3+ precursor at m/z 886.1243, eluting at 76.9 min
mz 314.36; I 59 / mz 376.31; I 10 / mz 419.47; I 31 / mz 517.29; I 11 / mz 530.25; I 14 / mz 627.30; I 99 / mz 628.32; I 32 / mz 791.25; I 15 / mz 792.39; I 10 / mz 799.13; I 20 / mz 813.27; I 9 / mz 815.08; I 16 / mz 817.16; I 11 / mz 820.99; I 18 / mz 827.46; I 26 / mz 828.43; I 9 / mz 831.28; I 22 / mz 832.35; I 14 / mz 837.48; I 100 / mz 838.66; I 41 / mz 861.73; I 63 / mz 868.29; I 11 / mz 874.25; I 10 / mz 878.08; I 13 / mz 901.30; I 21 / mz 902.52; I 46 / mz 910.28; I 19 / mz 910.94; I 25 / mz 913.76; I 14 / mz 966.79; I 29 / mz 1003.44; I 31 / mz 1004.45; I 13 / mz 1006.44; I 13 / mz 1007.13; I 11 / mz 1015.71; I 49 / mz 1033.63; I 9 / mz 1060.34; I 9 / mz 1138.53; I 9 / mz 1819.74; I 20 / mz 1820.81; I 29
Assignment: [TMT6plex]-EGGTASVATGPDS[Phospho]PSPVPLPPGK[TMT6plex] (0.50) or [TMT6plex]-EGGTASVATGPDSPS[Phospho]PVPLPPGK[TMT6plex] (0.40)
The fragments leave the site open.
Source protein: Sterile alpha motif domain-containing protein 1 (SAMD1, Q6SPF0)
Annotated peaks (first sequence): y4^2 at 314.36, y1 at 376.31, y6^2 at 419.47, y8^2 at 517.29, y3 at 530.25, y4 at 627.30, y4+i at 628.32, y13^2 at 799.13, b7-18 at 813.27, y14^2 at 827.46, b7 at 831.28, b7+i at 832.35, y6 at 837.48, y6+i at 838.66, b17-98^2 at 861.73, y15^2 at 878.08, b17-18^2 at 901.30, b8 at 902.52, b17^2 or b18-98^2 at 910.28, y16^2 or y17-98^2 at 913.76, b19-98^2 at 966.79, b9 at 1003.44, b9+i at 1004.45, y18^2 or b19-18^2 at 1006.44, b19^2 at 1015.71, y8 at 1033.63, b10 at 1060.34, b17 at 1819.74

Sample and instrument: Source organism: Homo sapiens. The sample: strain: HEK293T; material: cells; extract: phosphopeptide enrichment (Fe-NTA); fraction: 5. Digestion enzyme: trypsin. Spectra from Orbitrap Fusion Lumos, fragmentation method CID. Fragment masses are of low resolution, good to about 0.5 m/z.